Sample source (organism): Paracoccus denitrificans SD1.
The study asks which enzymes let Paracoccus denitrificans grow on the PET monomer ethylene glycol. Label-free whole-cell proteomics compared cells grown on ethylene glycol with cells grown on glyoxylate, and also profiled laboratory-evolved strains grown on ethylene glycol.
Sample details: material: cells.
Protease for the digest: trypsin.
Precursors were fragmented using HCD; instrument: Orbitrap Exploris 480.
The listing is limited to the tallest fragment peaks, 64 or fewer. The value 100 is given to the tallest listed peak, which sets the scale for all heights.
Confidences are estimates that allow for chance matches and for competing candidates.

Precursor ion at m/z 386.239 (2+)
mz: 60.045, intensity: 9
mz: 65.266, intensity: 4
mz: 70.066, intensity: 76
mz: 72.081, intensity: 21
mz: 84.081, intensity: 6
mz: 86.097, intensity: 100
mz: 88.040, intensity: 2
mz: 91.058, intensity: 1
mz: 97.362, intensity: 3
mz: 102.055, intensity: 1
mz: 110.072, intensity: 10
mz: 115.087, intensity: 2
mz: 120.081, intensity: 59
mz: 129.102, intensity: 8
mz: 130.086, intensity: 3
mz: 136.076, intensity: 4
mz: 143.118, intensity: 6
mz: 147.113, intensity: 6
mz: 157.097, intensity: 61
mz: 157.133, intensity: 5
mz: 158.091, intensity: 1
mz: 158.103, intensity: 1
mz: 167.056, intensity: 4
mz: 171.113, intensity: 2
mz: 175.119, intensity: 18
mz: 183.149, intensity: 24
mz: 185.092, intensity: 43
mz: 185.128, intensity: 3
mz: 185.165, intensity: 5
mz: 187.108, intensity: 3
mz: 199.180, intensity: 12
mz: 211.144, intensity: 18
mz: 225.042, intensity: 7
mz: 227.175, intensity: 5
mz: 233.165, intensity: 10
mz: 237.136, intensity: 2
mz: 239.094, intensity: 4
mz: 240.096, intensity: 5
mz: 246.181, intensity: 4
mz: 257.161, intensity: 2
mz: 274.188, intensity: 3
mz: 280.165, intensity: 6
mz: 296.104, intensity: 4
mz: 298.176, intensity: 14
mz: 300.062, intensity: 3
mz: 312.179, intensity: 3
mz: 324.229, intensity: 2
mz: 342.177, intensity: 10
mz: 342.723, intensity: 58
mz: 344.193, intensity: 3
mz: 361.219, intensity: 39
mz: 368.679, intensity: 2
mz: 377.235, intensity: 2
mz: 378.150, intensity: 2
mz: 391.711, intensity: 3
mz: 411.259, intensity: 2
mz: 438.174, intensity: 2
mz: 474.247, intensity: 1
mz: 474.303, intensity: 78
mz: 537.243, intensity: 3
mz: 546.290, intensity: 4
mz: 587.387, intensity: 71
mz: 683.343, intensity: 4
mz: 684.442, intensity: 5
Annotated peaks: 175.119 is y1 +R, 274.188 is y2 +V, 361.219 is y3 +S, 474.303 is y4 +L, 587.387 is y5 +L, 684.442 is y6 +P, 342.723 is y6++, 185.092 is b2 +SP, 298.176 is b3 +L, 411.259 is b4 +L, 158.091 is y1-NH3, 257.161 is y2-NH3, 344.193 is y3-NH3, 280.165 is b3-H2O, 60.045 is a1, 157.097 is a2, 377.235 is precursor-H2O++, 183.149 is int PL-CO, 187.108 is int SV, 199.180 is int LL-CO, 211.144 is int PL, 227.175 is int LL, 324.229 is int PLL, 70.066 is imm(P), 72.081 is imm(V), 86.097 is imm(L/I), 158.103 is a2 isotope
Ranking:
1. SPLLSVR 0.99
Modifications: none
Formula: C34H62N10O10
Calculated monoisotopic mass: 770.4650 Da
Backbone bonds with an ion: 6 of 6
Precursor neutral mass: 770.463 Da